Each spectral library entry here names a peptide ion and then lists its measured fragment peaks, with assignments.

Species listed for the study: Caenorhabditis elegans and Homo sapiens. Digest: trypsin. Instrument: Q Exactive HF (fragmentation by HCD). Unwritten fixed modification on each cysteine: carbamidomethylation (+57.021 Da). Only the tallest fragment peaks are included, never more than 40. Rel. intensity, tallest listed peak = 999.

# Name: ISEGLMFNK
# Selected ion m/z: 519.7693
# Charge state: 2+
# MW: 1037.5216
质荷比	相对强度	归属
72.082	163
84.045	49	imm(E-H2O)
84.081	122	imm(K-NH3)
86.097	999	imm(L/I)
101.072	40
102.056	83	imm(E)
104.053	45	imm(M)
110.072	120
120.081	186	imm(F)
129.103	210	y1-H2O
130.087	90	y1-NH3
136.076	161
143.118	39	internal GL-CO
147.113	159	y1
157.134	42
159.077	29	internal EG-CO
167.056	46
171.113	38	internal GL
173.129	169	a2
175.119	68
183.113	49	b2-H2O
187.072	32	internal EG
187.145	26
201.124	149	b2
217.080	32	internal SE
219.149	65
226.119	43
247.144	30
261.156	106	y2
274.104	35	internal SEG
299.062	105
359.194	27	a4
384.224	30
387.190	35	b4
408.224	91	y3
539.266	61	y4
709.371	67	y6
792.437	65
838.420	30	y7
925.445	81	y8
Match confidence: 99%

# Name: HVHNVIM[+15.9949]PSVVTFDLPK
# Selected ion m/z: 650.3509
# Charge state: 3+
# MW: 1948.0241
质荷比	相对强度	归属
136.076	485
147.113	343	y1
167.082	176	internal PS-H2O
173.092	149
173.128	245	internal VT-CO
175.120	192
180.102	184
183.150	177
185.092	196	internal PS
185.165	307
187.108	210	internal SV
187.144	194
199.180	178
201.124	631	internal VT
209.141	169	a2
215.139	244
226.155	184	y2-H2O
229.117	215	internal DL
237.135	167	b2
244.166	840	y2
244.622	555	b4^2
280.159	929
284.162	237	internal PSV
294.156	999	b5^2
336.700	188
350.698	379	b6^2
356.184	236	b3-H2O
357.251	157	y3
364.150	250	internal TFD
379.172	176
424.217	526	b7^2
488.238	341	b4
559.316	155
587.306	712	b5
700.390	308	b6
720.400	259	y6
746.376	241
819.464	261	y7
847.427	221	b7
1102.620	366	y10
Match confidence: 99%

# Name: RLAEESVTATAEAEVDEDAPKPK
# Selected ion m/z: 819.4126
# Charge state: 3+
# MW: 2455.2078
质荷比	相对强度	归属
173.092	334	internal TA
201.087	408	internal AE
226.155	999	y2-H2O
244.166	568	y2
256.129	309
302.134	133	internal TAE
384.206	148	b7-H2O^2
434.731	550	b8-H2O^2
443.735	395	b8^2
469.314	533	y4
470.249	373	b9-H2O^2
520.772	634	b10-H2O^2
529.776	255	b10^2
540.351	479	y5
556.292	575	b11-H2O^2
599.314	140	b5
620.814	190	b12-H2O^2
629.822	156	b12^2
655.385	161	y6
668.336	139	b6-H2O
686.346	267	b6
757.424	141	a7
784.426	220	y7
785.415	774	b7
868.456	208	b8-H2O
886.462	298	b8
899.448	665	y8
929.502	122	a9
957.502	492	b9
998.518	574	y9
1040.541	202	b10-H2O
1058.549	263	b10
1127.556	451	y10
1129.590	339	b11
1198.599	451	y11
1258.629	238	b12
1327.640	279	y12
1329.654	120	b13
1398.695	169	y13
1458.715	150	b14
Match confidence: 99%

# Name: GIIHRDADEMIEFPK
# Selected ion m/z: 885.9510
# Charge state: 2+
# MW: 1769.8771
质荷比	相对强度	归属
129.103	281	y1-H2O
130.050	123
130.087	158	y1-NH3
136.076	220
147.077	299
147.113	295	y1
155.082	88
175.120	297
185.166	115
201.124	135
210.057	103
226.155	253	y2-H2O
229.119	117
241.081	104
244.093	108
244.166	999	y2
258.110	230
272.173	96
391.235	241	y3
504.252	229	b9^2
569.770	298	b10^2
626.317	132	b11^2
641.334	113
642.323	200
690.834	232	b12^2
783.512	527
804.350	95
877.409	142
878.448	165	b8
1007.486	132	b9
1138.529	102	b10
1261.602	95
1283.625	90
1352.659	148	a12
1368.688	127
1380.667	339	b12
1381.646	195
1435.662	94
1499.725	168	a13
1527.721	215	b13
Match confidence: 99%

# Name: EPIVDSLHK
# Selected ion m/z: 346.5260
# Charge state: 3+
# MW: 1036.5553
质荷比	相对强度	归属
72.081	368	imm(V)
84.045	148	imm(E-H2O)
84.081	91	imm(K-NH3)
86.097	999	imm(L/I)
88.040	62	imm(D)
102.092	76
110.072	275	imm(H)
120.081	37
129.102	62	y1-H2O
130.087	62	y1-NH3
132.102	69
147.113	88	y1
156.077	78
173.129	41
181.097	518
183.149	113	internal PI-CO
185.165	269	internal IV-CO
187.109	70	internal VD-CO
187.144	474
209.092	376	b2-H2O
211.144	44	internal PI
213.160	39	internal IV
215.103	61	internal VD
215.139	126
242.648	103	y4^2
251.150	51	internal LH
266.161	122	y2-H2O
284.172	215	y2
300.161	84	y5^2
302.196	40
303.513	45	y8^3
338.182	49	internal SLH
349.696	71	y6^2
397.258	57	y3
425.217	39
453.209	78	internal DSLH
484.288	148	y4
581.305	38	y5-H2O
599.316	300	y5
698.384	108	y6
Match confidence: 99%

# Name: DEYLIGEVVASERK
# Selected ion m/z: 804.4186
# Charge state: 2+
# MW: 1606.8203
质荷比	相对强度	归属
120.081	153
130.050	244
133.065	122
136.076	613	imm(Y)
147.077	424
147.113	100	y1
217.082	116	a2
240.098	107
241.082	148
243.134	121
244.093	134
245.077	778	b2
258.109	384
276.118	111
277.155	104	internal YL
283.104	141
284.086	105
301.114	167
408.140	999	b3
410.204	726
412.145	140
430.157	123
445.741	113
459.738	440
477.246	212
521.225	268	b4
590.327	126	y5
591.290	383
689.404	176
704.374	263
788.464	164	y7
819.402	595
846.434	137
917.510	123	y8
918.471	452
974.528	973	y9
1031.556	147
1087.613	508	y10
1160.590	98
1200.698	143	y11
Match confidence: 99%